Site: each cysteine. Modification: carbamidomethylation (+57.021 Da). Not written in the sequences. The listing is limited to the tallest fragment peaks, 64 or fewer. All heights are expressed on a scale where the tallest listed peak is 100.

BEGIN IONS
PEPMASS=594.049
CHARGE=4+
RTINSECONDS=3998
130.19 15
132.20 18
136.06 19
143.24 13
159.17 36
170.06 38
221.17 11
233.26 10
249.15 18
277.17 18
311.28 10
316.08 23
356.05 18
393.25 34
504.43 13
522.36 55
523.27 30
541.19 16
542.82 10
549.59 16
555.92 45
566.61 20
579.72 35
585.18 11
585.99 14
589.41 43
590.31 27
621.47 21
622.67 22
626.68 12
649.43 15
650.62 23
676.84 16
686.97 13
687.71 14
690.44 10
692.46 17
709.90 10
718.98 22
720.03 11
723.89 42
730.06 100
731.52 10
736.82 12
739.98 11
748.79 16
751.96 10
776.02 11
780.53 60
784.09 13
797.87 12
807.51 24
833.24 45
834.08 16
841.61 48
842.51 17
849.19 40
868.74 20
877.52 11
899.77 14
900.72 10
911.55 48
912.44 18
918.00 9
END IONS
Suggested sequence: WEIFTHGGRNPTGIDAVEFAR - confident
PTMs: none
Elemental formula: C107H157N31O31
Calculated monoisotopic mass: 2372.1662 Da
Share of listed intensity explained: 38%
Backbone bonds with an ion: 12 of 20
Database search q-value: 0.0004
Peak assignments: imm(W) = 159.17, b2 = 316.08, y3 = 393.25, y4 = 522.36, b9++ = 542.82, y16+++ = 566.61, y5 = 621.47, a5 or y18+++ = 649.43, y19+++ = 686.97, y6 = 692.46, y20+++ = 730.06, y14++ = 751.96, y15++ = 780.53, b14++ = 784.09, y7 = 807.51, b15++ = 841.61, y16++ = 849.19, y17++ = 899.77

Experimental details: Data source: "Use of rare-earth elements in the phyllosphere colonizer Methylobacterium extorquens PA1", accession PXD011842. The analysed material came from Methylorubrum extorquens PA1. The peptides result from digestion with trypsin. Acquisition: HCD on Orbitrap Fusion. Fragment masses are of low resolution, good to about 0.5 m/z.